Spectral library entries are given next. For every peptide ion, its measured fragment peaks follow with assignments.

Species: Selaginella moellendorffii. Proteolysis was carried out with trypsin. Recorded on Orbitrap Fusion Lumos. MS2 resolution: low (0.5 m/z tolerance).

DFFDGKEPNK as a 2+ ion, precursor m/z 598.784
235.18=12 a2
263.21=12 b2
358.28=10 y3
459.18=15
460.09=8
467.98=34 y8^2+
469.30=8
541.59=38 y9^2+
560.61=7
561.61=10
571.77=8
572.65=7
573.95=9
576.65=9
578.16=15
580.57=18
581.54=32
582.39=11
583.64=9
586.38=9
587.33=16
588.30=14
589.65=100 precursor-H2O^2+
590.48=53
592.20=7
672.50=26 y6
752.45=9
758.01=8
760.27=7
769.52=10 y7-H2O
770.62=7
787.54=29 y7
788.63=14 y7 isotope
839.53=25 b7
840.62=7 b7 isotope
934.60=23 y8
935.61=19
937.63=12
967.87=7
1051.64=8
Conf.: 99%

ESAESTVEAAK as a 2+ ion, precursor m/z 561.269
289.31=11 y3
399.26=36 b4-H2O
417.13=12
418.29=33 y4
457.99=23
467.04=26
486.36=17 b5-H2O
517.49=32 y5
525.54=14
529.72=29
533.77=11
534.61=86
543.21=94
543.91=48
547.68=17
548.51=19
549.37=28
552.20=93 precursor-H2O^2+
552.92=48
569.45=17
618.50=37 y6
619.53=16 y6 isotope
668.45=30
669.49=22
705.55=100 y7
706.57=36 y7 isotope
730.59=17
811.54=17
812.58=11
815.39=13 b8-H2O
831.71=11
832.66=13
834.62=17 y8
886.64=13
905.65=14 y9
932.71=15
933.80=13
957.61=28 b10-H2O
958.55=16 b10-H2O isotope
975.80=15
Conf.: 99%

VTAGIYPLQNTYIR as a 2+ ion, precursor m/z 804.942
414.37=3 a5
424.40=4 b5-H2O
442.40=7 b5
488.39=5
503.00=3 y8^2+
560.51=4
577.50=4 a6
584.41=5 y9^2+
585.06=3
587.44=16 b6-H2O
588.41=4 b6-H2O isotope
605.49=15 b6
606.46=6 b6 isotope
625.73=3
666.55=4 y5
669.50=4 y11^2+
684.64=3 b7-H2O
705.26=18 y12^2+
755.61=3 y13^2+
769.28=5
782.70=4
786.78=4
787.66=4 a8
792.83=3
793.66=3
794.70=5 y6
795.74=8
796.52=4
943.78=4 b9
1001.75=9
1002.75=11
1003.78=7
1004.77=100 y8
1005.80=36 y8 isotope
1165.91=3
1167.83=74 y9
1168.81=28 y9 isotope
1280.99=3 y10
1337.99=3 y11
1435.06=3 b13
Conf.: 99%

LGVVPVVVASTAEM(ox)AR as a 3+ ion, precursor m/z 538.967
369.22=7
382.41=7
393.27=4 y3
417.71=13
461.46=5 b10^2+
471.26=5
476.54=4 y9^2+
481.33=10
482.52=11
494.09=8
503.09=19 b11-H2O^2+
518.16=6
519.40=4
520.38=8
521.36=24
522.39=21
523.84=6
527.29=100
529.18=5
530.05=17
532.53=10
593.55=15 y5
594.46=6 y5 isotope
605.77=10
606.50=8
624.17=8 y12^2+
645.52=6
655.50=5
664.57=13 b7
665.68=4 b7 isotope
673.54=8 y13^2+
674.56=7
694.49=4 y6
722.82=6
751.77=4 y15^2+
763.70=10 b8
764.66=4 b8 isotope
781.59=8 y7
782.67=5 y7 isotope
827.68=5
Conf.: 99%